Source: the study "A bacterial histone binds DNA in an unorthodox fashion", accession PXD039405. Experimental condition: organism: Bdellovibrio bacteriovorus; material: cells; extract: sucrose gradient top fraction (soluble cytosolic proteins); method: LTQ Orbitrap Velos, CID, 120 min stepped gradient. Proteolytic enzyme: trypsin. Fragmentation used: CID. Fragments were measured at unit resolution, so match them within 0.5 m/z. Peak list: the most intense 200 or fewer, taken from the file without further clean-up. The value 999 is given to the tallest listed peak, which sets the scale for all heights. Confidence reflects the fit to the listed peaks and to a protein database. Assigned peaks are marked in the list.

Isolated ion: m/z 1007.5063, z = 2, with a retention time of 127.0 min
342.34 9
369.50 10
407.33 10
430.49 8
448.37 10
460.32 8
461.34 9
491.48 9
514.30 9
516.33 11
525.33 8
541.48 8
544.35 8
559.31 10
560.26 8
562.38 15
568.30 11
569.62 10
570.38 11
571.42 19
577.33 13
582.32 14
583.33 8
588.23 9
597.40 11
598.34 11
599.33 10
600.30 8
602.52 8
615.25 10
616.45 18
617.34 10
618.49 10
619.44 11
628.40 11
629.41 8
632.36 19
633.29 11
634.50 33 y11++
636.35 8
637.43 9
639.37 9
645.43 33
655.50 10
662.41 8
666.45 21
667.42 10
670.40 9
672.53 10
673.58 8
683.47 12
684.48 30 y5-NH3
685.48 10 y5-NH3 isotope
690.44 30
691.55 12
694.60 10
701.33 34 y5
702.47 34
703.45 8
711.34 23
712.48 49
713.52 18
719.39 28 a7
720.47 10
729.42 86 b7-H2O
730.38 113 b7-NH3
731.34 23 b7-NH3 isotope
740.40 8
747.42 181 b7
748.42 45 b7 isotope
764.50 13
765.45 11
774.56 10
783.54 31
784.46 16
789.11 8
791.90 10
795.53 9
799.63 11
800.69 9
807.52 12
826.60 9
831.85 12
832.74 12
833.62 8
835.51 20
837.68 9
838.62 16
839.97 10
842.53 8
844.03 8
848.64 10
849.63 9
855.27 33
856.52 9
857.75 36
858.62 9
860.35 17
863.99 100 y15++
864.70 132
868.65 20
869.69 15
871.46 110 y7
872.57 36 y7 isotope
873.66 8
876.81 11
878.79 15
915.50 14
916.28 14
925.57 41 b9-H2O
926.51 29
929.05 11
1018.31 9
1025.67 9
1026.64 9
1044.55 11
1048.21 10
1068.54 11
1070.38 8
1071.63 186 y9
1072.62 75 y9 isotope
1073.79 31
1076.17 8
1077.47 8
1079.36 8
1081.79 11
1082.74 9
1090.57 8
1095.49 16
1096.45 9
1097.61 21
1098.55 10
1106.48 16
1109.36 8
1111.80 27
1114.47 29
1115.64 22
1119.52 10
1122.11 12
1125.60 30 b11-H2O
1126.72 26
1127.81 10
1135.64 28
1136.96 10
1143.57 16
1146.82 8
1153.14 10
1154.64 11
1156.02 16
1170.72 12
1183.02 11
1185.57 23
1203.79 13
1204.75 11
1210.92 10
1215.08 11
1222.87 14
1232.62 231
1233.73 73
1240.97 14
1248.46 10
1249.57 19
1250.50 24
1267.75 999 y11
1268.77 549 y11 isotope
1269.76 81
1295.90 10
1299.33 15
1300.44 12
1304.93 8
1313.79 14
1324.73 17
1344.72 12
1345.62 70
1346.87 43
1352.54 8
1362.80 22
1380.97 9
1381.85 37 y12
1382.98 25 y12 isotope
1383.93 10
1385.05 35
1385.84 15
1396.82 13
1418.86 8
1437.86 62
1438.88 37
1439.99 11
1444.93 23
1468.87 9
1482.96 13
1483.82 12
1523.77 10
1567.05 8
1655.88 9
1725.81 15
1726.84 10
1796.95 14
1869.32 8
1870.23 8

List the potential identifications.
{"TGEPFTNPVTVGIMYM(+15.99)LK": 0.90, "TGEPFTNPVTVGIM(+15.99)YMLK": 0.10}